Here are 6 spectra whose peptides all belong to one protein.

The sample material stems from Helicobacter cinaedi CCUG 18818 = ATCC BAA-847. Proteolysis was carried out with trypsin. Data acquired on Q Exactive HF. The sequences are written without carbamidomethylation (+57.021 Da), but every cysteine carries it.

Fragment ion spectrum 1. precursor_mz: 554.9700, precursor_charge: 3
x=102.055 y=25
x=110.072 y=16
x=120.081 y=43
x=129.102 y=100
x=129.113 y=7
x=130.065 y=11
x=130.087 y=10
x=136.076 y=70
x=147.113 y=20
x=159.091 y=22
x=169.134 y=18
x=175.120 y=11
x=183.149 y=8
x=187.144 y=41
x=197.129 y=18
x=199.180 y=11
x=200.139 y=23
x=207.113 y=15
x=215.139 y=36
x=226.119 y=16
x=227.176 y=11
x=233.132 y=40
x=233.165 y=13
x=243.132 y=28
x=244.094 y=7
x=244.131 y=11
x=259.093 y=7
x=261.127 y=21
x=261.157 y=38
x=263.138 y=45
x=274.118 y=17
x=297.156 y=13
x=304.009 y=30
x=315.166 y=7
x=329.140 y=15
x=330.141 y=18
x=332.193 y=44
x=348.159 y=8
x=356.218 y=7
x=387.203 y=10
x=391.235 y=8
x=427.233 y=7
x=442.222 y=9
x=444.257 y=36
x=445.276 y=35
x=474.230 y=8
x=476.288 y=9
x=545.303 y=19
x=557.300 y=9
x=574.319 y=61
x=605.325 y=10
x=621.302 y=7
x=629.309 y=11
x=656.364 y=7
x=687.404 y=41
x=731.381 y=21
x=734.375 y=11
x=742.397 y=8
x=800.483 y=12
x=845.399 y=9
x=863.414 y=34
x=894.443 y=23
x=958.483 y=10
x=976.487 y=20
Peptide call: YAKLEEELLEIANK - very high, 99%
Annotation:
147.113: y1
261.157: y2
332.193: y3
445.276: y4
574.319: y5
687.404: y6
800.483: y7
476.288: b4
605.325: b5
734.375: b6
863.414: b7
976.487: b8
545.303: b9++
129.102: y1-H2O
130.087: y1-NH3
244.131: y2-NH3
315.166: y3-NH3
557.300: y5-NH3
845.399: b7-H2O
958.483: b8-H2O
207.113: a2
356.218: internal-ELL
102.055: immonium E
136.076: immonium Y

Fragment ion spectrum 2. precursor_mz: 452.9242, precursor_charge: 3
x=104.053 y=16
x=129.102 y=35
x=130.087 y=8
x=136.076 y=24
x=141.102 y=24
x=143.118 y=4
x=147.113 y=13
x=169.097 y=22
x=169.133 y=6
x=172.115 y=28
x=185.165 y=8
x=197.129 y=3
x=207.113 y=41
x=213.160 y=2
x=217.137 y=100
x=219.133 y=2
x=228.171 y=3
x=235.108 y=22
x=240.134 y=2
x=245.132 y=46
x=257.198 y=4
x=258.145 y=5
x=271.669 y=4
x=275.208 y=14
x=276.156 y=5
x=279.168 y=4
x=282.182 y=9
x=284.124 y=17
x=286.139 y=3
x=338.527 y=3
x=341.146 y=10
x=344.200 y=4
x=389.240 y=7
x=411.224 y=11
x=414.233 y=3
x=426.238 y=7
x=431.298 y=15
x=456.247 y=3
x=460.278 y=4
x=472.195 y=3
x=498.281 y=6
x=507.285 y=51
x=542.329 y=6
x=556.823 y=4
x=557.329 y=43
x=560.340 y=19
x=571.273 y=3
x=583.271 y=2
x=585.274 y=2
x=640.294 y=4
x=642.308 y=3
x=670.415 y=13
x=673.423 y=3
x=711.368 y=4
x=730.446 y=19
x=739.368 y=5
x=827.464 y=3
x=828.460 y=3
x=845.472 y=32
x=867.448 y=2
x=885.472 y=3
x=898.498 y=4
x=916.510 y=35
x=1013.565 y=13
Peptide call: MLVPADGIEGVKK - very high, 99%
Annotation:
147.113: y1
275.208: y2
431.298: y4
560.340: y5
673.423: y6
730.446: y7
845.472: y8
916.510: y9
1013.565: y10
507.285: y10++
338.527: y10+++
556.823: y11++
245.132: b2
344.200: b3
129.102: y1-H2O
130.087: y1-NH3
257.198: y2-H2O
542.329: y5-H2O
271.669: y5-H2O++
827.464: y8-H2O
414.233: y8-H2O++
898.498: y9-H2O
498.281: y10-H2O++
217.137: a2
141.102: internal-PA-CO
169.097: internal-PA
169.133: internal-VP-CO
185.165: internal-LV-CO
197.129: internal-VP
213.160: internal-LV
228.171: internal-VK
284.124: internal-PAD
286.139: internal-DGI
341.146: internal-PADG
583.271: internal-PADGIE
104.053: immonium M
828.460: y8-H2O 13C

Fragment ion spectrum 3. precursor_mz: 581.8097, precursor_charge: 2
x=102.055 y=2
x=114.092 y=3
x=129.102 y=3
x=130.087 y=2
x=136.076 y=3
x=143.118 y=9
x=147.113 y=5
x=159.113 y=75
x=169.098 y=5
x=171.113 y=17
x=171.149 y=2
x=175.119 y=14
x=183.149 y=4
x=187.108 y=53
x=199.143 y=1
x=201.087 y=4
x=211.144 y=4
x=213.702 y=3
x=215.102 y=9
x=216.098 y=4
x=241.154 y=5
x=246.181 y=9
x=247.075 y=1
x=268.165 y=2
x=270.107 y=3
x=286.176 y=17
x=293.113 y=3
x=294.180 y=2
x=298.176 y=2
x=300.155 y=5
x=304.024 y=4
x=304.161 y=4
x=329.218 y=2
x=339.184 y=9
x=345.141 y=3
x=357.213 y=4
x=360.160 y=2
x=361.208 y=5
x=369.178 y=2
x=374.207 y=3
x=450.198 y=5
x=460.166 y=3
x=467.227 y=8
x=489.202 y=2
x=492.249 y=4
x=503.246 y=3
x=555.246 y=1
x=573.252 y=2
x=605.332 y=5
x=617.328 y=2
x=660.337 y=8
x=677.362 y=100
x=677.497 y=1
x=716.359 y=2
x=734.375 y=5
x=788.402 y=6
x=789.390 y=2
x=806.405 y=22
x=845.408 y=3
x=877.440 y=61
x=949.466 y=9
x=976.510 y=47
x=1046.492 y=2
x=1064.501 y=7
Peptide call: SVVAEPLYER - very high, 99%
Annotation:
175.119: y1
304.161: y2
467.227: y3
677.362: y5
339.184: y5++
806.405: y6
877.440: y7
976.510: y8
187.108: b2
286.176: b3
357.213: b4
450.198: y3-NH3
660.337: y5-NH3
169.098: b2-H2O
268.165: b3-H2O
159.113: a2
329.218: a4
143.118: internal-VA-CO
171.113: internal-VA
171.149: internal-VV-CO
183.149: internal-PL-CO
199.143: internal-VV
201.087: internal-AE
211.144: internal-PL
293.113: internal-YE
300.155: internal-VAE
374.207: internal-PLY
503.246: internal-EPLY
102.055: immonium E
136.076: immonium Y
Looks chimeric with: VDSQELMDVK [z=2] - y1 147.113, b2 215.102, y2 246.181, y3 361.208, y4 492.249, y5 605.332, y6 734.375, y8 949.466

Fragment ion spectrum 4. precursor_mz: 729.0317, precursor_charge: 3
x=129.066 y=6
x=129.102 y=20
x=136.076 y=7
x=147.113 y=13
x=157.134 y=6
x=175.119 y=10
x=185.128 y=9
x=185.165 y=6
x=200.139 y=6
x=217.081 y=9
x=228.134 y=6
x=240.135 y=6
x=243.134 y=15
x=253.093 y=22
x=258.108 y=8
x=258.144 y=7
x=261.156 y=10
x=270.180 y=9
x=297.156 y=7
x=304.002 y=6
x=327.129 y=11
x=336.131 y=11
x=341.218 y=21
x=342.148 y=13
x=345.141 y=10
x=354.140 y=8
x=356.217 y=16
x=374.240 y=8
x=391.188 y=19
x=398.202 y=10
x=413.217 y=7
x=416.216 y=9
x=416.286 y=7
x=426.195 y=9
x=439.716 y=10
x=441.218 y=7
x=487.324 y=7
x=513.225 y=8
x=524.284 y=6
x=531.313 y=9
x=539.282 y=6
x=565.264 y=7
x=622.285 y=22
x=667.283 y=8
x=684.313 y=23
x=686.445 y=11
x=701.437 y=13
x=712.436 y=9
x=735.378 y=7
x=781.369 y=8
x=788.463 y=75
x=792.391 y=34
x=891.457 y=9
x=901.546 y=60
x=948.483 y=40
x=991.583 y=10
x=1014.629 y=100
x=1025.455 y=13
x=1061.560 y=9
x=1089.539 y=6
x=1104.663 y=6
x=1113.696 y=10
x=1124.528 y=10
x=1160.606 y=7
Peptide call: LAGPNACPPM[Oxidation]VIGVGIGGTMEK - very high, 99%
Annotation:
147.113: y1
565.264: y5
622.285: y6
735.378: y7
792.391: y8
891.457: y9
948.483: y10
1061.560: y11
185.128: b2
524.284: b6
684.313: b7
781.369: b8
1025.455: b10
1124.528: b11
129.102: y1-H2O
258.144: y2-H2O
667.283: b7-NH3
157.134: a2
228.134: internal-GIG
270.180: internal-VIG
342.148: internal-PPM[Oxidation]
441.218: internal-PPM[Oxidation]V
Looks chimeric with: AGESVLISGTILAAR [z=2] - b2 129.066, y1 175.119, b3 258.108, b4 345.141, y8 788.463, y9 901.546, y10 1014.629, y11 1113.696

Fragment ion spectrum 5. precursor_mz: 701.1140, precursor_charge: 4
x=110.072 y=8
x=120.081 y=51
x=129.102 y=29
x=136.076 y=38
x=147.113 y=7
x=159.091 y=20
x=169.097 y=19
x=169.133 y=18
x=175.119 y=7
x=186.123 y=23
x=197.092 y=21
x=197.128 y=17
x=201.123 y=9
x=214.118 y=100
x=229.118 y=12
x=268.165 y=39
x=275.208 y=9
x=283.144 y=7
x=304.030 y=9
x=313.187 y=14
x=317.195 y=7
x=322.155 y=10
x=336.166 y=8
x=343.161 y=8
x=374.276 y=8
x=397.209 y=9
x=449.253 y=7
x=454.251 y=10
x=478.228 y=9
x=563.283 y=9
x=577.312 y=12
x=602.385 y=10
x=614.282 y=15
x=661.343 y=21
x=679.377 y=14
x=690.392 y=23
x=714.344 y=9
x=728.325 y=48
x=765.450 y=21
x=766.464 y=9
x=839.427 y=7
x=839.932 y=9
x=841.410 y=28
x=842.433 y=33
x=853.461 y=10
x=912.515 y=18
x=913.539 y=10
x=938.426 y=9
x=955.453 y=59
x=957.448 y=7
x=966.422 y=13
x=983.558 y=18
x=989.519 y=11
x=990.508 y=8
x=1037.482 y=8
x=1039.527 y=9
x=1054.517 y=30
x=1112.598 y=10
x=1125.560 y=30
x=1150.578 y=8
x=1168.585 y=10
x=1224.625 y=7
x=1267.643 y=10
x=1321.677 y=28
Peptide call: VNVEWYPTHIAGLPVAVNINCHAAR - very high, 99%
Annotation:
175.119: y1
317.195: y3
454.251: y4
614.282: y5
728.325: y6
841.410: y7
955.453: y8
478.228: y8++
1054.517: y9
1125.560: y10
563.283: y10++
1224.625: y11
1321.677: y12
661.343: y12++
214.118: b2
313.187: b3
938.426: y8-NH3
197.092: b2-NH3
186.123: a2
169.133: internal-PV-CO
197.128: internal-PV
201.123: internal-VE-CO
229.118: internal-VE
268.165: internal-GLP
336.166: internal-PTH
343.161: internal-NVE
449.253: internal-PTHI
577.312: internal-PTHIAG
110.072: immonium H
136.076: immonium Y
159.091: immonium W

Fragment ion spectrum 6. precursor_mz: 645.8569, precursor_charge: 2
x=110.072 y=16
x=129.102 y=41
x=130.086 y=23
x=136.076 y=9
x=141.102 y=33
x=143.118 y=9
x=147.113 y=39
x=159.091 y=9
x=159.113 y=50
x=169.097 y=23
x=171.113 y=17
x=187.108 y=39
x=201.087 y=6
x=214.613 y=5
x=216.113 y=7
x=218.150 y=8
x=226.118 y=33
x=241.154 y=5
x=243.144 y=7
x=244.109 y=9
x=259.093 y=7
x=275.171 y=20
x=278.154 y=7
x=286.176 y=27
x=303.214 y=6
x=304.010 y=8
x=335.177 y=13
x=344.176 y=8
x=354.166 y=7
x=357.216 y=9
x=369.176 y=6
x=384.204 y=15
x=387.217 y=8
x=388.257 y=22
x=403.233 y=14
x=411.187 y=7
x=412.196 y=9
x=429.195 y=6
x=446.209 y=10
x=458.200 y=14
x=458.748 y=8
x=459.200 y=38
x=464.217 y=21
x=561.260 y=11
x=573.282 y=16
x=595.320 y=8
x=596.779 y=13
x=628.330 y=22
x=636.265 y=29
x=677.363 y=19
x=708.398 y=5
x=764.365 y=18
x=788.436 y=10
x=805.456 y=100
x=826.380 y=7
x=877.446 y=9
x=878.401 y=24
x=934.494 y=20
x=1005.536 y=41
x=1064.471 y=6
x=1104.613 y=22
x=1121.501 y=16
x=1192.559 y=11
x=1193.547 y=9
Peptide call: SVVAEPLYERK - very high, 99%
Annotation:
147.113: y1
303.214: y2
595.320: y4
708.398: y5
805.456: y6
403.233: y6++
934.494: y7
1005.536: y8
1104.613: y9
187.108: b2
286.176: b3
357.216: b4
129.102: y1-H2O
130.086: y1-NH3
788.436: y6-NH3
458.748: y7-H2O++
169.097: b2-H2O
159.113: a2
143.118: internal-VA-CO
171.113: internal-VA
201.087: internal-AE
136.076: immonium Y

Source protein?
Fumarate hydratase (HCBAA847_0869, A0AAI8MND8).

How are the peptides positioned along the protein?
SVVAEPLYER (109-118), SVVAEPLYERK (109-119), MLVPADGIEGVKK (158-170), LAGPNACPPMVIGVGIGGTMEK (178-199), YAKLEEELLEIANK (221-234), VNVEWYPTHIAGLPVAVNINCHAAR (251-275).

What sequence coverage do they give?
Out of 281 residues, 85; that is 30%.